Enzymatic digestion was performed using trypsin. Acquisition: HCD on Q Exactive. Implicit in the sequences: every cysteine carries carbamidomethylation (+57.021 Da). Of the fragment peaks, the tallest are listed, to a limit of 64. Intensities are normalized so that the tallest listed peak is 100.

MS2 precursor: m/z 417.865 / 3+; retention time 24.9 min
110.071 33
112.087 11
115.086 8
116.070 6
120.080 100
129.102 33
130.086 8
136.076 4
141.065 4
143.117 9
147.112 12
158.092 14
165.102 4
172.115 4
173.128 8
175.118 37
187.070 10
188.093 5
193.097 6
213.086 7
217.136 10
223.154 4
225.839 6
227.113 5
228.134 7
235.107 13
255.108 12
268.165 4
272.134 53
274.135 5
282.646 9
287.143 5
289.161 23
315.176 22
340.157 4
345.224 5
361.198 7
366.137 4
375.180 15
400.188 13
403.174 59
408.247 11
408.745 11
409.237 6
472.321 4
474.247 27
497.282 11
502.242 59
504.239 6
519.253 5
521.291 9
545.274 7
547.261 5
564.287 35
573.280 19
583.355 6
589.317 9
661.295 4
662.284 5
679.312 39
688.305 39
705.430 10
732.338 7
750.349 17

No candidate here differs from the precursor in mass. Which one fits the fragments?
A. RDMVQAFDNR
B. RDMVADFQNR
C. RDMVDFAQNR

Candidate B: RDMVADFQNR.

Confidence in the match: very high, 99%
What each peak is:
  120.080 immonium F
  502.242 b4
  403.174 b3
  272.134 b2
  679.312 y5
  688.305 b6
  175.118 y1
  564.287 y4
  474.247 a4
  289.161 y2
  573.280 b5
  750.349 y6
  375.180 a3
  158.092 y1-NH3
  400.188 y3-NH3
  255.108 b2-NH3
  112.087 immonium R-NH3
  187.070 internal AD
  282.646 y4 2+
  732.338 y6-H2O
  274.135 y4-NH3 2+
  662.284 y5-NH3
  547.261 y4-NH3
  287.143 b5 2+
  340.157 y5 2+